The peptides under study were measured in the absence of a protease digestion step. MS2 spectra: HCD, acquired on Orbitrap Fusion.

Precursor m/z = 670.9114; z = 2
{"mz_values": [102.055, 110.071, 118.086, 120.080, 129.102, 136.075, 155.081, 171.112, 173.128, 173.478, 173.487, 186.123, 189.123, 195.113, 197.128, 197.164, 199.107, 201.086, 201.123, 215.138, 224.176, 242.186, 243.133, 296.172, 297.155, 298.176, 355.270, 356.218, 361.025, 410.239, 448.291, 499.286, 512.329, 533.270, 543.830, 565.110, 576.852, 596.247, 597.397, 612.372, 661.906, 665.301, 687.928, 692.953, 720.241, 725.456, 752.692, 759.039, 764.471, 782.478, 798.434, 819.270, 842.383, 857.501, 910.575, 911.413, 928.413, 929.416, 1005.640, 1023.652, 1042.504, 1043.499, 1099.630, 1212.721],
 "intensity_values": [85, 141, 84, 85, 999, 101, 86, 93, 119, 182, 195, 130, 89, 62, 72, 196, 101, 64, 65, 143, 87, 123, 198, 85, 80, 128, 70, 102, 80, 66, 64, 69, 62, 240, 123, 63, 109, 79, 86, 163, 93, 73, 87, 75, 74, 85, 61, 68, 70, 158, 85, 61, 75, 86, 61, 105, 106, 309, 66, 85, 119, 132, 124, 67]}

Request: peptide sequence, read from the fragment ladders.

The 2+ precursor ion, m/z 670.9114, has neutral mass 1339.808 Da.

y series read C-terminus first; origin at water plus a proton (19.018):
y1 118.086: +99.068 = V
y2 189.123: +71.037 = A
y(n) 857.501: +668.378 = a gap of unknown composition
y(n) 1099.630: +242.129 = a mass that would fit E + L/I, or K + N
y(n) 1212.721: +113.091 = L/I
Difference between MH+ and the last y ion: 128.09 = K

In the b series, reading runs from the N-terminus and begins at a proton (1.007):
b2 242.186: +241.179 = a mass that would fit K + L/I
b3 355.270: +113.084 = L/I
b5 597.397: +242.127 = a mass that would fit E + L/I, or K + N
b6 725.456: +128.059 = Q
b7 782.478: +57.022 = G
b8 910.575: +128.097 = K
b9 1023.652: +113.077 = L/I
Gap between the last b ion and the whole peptide (MH+, less water): 299.15 = a mass that would fit L/I + W

From b 355.270, y 857.501 and the neutral mass: 129.05 = E
From b 597.397, y 857.501 and the neutral mass: 113.08 = L/I
From b 1023.652, y 189.123 and the neutral mass: 129.05 = E

Calculated mass 1339.808 Da; matched peptide KLLEIQGKIEAV. The mass differences alone cannot distinguish L from I.

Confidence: very strong
Peak labels: 102.055 -> immonium E, 118.086 -> y1, 171.112 -> y2-H2O, 189.123 -> y2, 224.176 -> b2-H2O, 242.186 -> b2, 355.270 -> b3, 356.218 -> int(LLE), 512.329 -> b9++, 576.852 -> b10++, 597.397 -> b5, 612.372 -> b11++, 661.906 -> p-H2O++, 725.456 -> b6, 764.471 -> b7-H2O, 782.478 -> b7, 857.501 -> y8, 910.575 -> b8, 1005.640 -> b9-H2O, 1023.652 -> b9, 1099.630 -> y10, 1212.721 -> y11